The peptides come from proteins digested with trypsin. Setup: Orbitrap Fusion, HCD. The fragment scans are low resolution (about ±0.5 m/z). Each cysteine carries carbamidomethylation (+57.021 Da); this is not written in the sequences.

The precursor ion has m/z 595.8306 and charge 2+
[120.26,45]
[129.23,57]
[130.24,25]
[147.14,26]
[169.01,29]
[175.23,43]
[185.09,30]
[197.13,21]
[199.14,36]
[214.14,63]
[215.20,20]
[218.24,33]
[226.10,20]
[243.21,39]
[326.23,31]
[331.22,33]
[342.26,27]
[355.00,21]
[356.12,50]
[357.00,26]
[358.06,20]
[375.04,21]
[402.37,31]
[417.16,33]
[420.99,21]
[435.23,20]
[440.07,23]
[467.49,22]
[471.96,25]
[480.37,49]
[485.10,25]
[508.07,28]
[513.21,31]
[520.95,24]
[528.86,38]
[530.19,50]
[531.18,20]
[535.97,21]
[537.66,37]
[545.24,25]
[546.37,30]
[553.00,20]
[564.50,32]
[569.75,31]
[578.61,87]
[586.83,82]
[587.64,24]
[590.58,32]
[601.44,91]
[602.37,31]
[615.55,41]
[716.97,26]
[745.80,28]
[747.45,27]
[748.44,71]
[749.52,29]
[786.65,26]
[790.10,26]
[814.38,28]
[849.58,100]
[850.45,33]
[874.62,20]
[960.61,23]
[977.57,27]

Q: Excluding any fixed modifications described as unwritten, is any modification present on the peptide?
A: No, there is none to report.

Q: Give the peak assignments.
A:
147.14,y1 +K
218.24,y2 +A
331.22,y3 +L
402.37,y4 +A
530.19,y5 +Q
601.44,y6 +A
748.44,y7 +F
375.04,y7(2+)
849.58,y8 +T
977.57,y9 +Q
546.37,y10(2+) +N
214.14,b2 +VN
342.26,b3 +Q
129.23,y1-H2O
960.61,y9-NH3
197.13,b2-NH3
586.83,precursor-H2O(2+)
120.26,F immonium
531.18,y5 M+1
602.37,y6 M+1
749.52,y7 M+1
850.45,y8 M+1

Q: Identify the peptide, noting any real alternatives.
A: VNQTFAQALAK
Certainty: 99%
Next best: none close

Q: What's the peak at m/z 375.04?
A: m/z 375.04 = y7(2+); the last 7 residues (FAQALAK), charge 2+.